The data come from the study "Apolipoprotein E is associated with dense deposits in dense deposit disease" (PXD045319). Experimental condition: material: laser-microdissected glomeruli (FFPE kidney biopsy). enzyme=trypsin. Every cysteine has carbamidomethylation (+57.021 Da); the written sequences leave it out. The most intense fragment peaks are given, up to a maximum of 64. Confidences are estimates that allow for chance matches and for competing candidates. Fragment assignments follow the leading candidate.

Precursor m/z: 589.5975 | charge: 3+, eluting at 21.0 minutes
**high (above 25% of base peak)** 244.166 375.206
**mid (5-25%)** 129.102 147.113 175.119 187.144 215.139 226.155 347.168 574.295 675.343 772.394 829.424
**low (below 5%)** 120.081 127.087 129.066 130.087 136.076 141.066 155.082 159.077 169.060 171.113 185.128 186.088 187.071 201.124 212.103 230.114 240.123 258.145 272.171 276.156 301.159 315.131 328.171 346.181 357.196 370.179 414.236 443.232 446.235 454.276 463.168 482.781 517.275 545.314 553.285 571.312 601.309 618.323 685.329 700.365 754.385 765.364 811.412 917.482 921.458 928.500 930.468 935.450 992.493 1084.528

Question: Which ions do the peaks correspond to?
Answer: 120.081 [immonium F], 159.077 [a2], 169.060 [b2-H2O], 175.119 [y1], 187.071 [b2], 212.103 [internal TGA-H2O], 230.114 [internal TGA], 315.131 [b3], 347.168 [y3], 446.235 [y4], 517.275 [y5], 574.295 [y6], 675.343 [y7], 754.385 [y8-H2O], 772.394 [y8], 811.412 [y9-H2O], 829.424 [y9], 930.468 [y10]

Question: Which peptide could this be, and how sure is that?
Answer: GEQGFM[Oxidation]GNTGPTGAVGDR (confidence 0.99)

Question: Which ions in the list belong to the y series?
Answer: y1, y3, y4, y5, y6, y7, y8, y9 and y10.

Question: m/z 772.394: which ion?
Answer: You are looking at y8 at m/z 772.394, which corresponds to the last 8 residues (PTGAVGDR), charge 1+.

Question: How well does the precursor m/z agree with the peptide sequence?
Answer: The mass error is +1.0 ppm, as the calculated m/z is 589.5969.

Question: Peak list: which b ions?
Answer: b2 and b3.